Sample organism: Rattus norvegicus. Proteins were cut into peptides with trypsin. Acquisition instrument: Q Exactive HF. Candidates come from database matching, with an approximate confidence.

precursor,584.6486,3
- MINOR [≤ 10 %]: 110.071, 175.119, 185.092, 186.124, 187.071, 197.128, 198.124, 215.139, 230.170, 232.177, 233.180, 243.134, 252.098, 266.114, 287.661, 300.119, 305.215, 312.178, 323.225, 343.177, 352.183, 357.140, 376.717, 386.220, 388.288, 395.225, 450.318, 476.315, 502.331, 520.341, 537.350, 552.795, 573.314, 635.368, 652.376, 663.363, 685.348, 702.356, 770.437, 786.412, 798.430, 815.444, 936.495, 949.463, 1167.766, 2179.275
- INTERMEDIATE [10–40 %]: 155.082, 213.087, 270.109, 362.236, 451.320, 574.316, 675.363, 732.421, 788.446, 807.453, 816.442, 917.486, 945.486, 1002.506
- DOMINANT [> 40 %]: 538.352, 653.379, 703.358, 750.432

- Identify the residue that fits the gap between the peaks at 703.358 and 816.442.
  They sit 113.084 apart, and that matches leucine or isoleucine (L/I) (residue mass 113.084).

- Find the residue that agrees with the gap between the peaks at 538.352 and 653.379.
  The difference is 115.027, which corresponds to aspartate (D), residue mass 115.027.

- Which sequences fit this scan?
  (+304.21)-GPDELEGPDSK(+304.21) (almost certain, 99%)

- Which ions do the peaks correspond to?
  y1 (451.320), y2 (538.352), y3 (653.379), y4 (750.432), y5 (807.453), y6 (936.495), b1 (362.236), b3 (574.316), b4 (703.358), b5 (816.442), b6 (945.486), b7 (1002.506), y2-H2O (520.341), y3-H2O (635.368), y4-H2O (732.421), y5-H2O++ (395.225), b4-H2O (685.348), b5-H2O (798.430), a4 (675.363), a5 (788.446), a6 (917.486), GP internal (155.082), PD-CO internal (185.092), EG internal (187.071), PD internal (213.087), EL-CO internal (215.139), EL internal (243.134), GPD internal (270.109), PDS internal (300.119), GPDS internal (357.140), intact tag (305.215)

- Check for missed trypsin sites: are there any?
  None were missed.

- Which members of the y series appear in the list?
  y1, y2, y3, y4, y5 and y6.

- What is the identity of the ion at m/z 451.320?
  The ion y1 accounts for m/z 451.320: the last residue (K), charge 1+.